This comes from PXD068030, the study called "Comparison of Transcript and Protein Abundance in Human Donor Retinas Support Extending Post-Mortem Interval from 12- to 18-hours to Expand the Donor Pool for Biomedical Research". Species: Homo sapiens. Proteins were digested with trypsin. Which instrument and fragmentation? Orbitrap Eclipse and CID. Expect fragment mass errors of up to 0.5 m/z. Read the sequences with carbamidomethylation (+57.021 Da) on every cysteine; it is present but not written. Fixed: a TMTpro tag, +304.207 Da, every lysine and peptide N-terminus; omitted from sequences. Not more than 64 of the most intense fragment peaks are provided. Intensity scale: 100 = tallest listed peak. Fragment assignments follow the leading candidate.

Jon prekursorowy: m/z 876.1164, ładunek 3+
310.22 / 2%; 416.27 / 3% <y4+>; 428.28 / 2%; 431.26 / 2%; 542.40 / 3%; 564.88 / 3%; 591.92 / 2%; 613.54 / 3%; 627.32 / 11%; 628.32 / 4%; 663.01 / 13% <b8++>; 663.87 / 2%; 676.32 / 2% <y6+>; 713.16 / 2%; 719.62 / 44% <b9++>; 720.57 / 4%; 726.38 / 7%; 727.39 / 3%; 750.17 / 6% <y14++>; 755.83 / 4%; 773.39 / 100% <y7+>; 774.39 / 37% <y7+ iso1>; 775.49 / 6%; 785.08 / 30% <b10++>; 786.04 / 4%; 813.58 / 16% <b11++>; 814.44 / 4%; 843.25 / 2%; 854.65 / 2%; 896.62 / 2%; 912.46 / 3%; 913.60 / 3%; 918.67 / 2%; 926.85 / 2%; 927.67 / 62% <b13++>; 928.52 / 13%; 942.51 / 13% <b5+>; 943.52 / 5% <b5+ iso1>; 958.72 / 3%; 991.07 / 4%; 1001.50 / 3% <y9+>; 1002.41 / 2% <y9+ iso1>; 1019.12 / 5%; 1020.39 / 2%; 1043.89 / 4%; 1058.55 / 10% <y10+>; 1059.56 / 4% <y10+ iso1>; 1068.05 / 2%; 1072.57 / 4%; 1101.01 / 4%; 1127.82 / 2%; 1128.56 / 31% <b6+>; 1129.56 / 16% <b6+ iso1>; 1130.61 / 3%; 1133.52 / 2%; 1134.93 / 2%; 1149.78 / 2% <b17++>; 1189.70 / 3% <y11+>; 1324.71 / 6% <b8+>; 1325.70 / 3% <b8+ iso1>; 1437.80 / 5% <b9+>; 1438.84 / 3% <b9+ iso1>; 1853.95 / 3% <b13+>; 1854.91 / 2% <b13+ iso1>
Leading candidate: EFFDVWPVLMGEVPPYSGPR (confidence 99%)
Mods: only the fixed ones
Elemental formula: C119[13C]7H181N25[15N]2O32S
Monoisotopic mass: 2625.3262 Da
Precursor mass error: +0.4 ppm
Cleavages seen: 10 of 19
Measured neutral mass: 2625.327 Da
Residues the ladder does not order: E1-V5, P7-V8, E12-V13, P15-Y16, G18-R20